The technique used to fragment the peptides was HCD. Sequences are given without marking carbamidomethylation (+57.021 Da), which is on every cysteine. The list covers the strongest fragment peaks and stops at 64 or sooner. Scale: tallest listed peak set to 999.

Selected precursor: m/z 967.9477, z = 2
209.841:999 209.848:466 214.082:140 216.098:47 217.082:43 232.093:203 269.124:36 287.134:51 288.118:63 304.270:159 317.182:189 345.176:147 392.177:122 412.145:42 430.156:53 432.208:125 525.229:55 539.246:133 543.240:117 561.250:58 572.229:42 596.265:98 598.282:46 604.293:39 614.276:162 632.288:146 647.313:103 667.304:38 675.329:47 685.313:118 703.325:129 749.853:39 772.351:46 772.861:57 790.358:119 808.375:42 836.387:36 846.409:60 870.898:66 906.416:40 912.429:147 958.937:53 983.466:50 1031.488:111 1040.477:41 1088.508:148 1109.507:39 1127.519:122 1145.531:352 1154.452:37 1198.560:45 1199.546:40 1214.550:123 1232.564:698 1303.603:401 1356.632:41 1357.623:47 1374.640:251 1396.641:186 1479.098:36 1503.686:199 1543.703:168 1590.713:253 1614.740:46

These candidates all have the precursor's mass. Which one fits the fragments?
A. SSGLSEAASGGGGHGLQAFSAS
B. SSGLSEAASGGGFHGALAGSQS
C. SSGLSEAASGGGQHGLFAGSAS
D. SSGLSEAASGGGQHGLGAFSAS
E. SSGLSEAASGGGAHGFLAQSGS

C, which is SSGLSEAASGGGQHGLFAGSAS. Ion types: b and y; matched: 16 for A, 16 for B, 22 for C, 19 for D and 15 for E.

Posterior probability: 99%
Peaks accounted for:
ion	m/z
y14	1232.564
y15	1303.603
y13	1145.531
y18	1590.713
y16	1374.640
b3	232.093
y17	1503.686
a4	317.182
b16	1396.641
b17	1543.703
b7-H2O	614.276
y12	1088.508
b4	345.176
b7	632.288
b3-H2O	214.082
y6	539.246
b8	703.325
b5	432.208
y14-H2O	1214.550
y13-H2O	1127.519
y5	392.177
b9	790.358
b8-H2O	685.313
b6-H2O	543.240
y11	1031.488
b20-H2O²⁺	870.898
int. SEA	288.118
y9	846.409
b6	561.250
precursor-H2O²⁺	958.937
int. AASG	287.134
a8	675.329
int. ASG	216.098
y16-NH3	1357.623
b18	1614.740
int. SE	217.082
y16-H2O	1356.632
b21-H2O²⁺	906.416
a7	604.293
b19²⁺	836.387